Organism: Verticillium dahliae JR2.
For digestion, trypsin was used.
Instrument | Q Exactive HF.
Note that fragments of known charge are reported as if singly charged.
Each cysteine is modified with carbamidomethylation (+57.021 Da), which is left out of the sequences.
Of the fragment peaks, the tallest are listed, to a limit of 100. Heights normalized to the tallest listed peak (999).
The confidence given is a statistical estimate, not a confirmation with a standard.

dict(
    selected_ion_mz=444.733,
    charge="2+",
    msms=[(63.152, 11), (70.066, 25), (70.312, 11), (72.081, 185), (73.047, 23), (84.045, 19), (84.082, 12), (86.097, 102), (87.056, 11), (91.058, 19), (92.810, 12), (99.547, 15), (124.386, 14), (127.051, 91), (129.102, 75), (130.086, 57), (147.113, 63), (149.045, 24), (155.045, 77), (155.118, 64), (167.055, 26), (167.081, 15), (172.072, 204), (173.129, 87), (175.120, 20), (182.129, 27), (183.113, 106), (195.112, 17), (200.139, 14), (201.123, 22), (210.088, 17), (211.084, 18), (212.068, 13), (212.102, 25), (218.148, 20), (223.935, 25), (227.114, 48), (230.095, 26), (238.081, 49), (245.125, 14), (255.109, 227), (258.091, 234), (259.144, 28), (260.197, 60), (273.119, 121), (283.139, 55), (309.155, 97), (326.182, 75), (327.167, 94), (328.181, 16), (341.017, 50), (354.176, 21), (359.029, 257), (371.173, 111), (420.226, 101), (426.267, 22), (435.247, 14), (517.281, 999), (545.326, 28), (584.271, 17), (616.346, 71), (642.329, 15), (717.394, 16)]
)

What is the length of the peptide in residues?
Residues: 8.

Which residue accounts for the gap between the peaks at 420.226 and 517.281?
The spacing comes out at 97.055. That corresponds to proline (P), residue mass 97.053.

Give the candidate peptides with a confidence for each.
{"GNTVPCIK": "99%"}

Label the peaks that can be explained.
70.066 = P immonium, 72.081 = V immonium, 84.082 = K-NH3 immonium, 86.097 = L/I immonium, 87.056 = N immonium, 129.102 = y1-H2O, 130.086 = y1-NH3, 147.113 = y1, 155.045 = b2-NH3, 172.072 = b2, 173.129 = int. TV-CO, 183.113 = int. TV-H2O, 201.123 = int. TV, 230.095 = int. PC-CO, 245.125 = a3, 255.109 = b3-H2O, 258.091 = int. PC, 259.144 = y4++, 260.197 = y2, 273.119 = b3, 354.176 = b4-H2O, 371.173 = int. PCI, 420.226 = y3, 517.281 = y4, 616.346 = y5, 717.394 = y6

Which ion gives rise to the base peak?
Ion y4 is the peak at m/z 517.281: the last 4 residues (PCIK), charge 1+.

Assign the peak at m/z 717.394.
m/z: 717.394 | Ion: y6 | Description: the last 6 residues (TVPCIK), charge 1+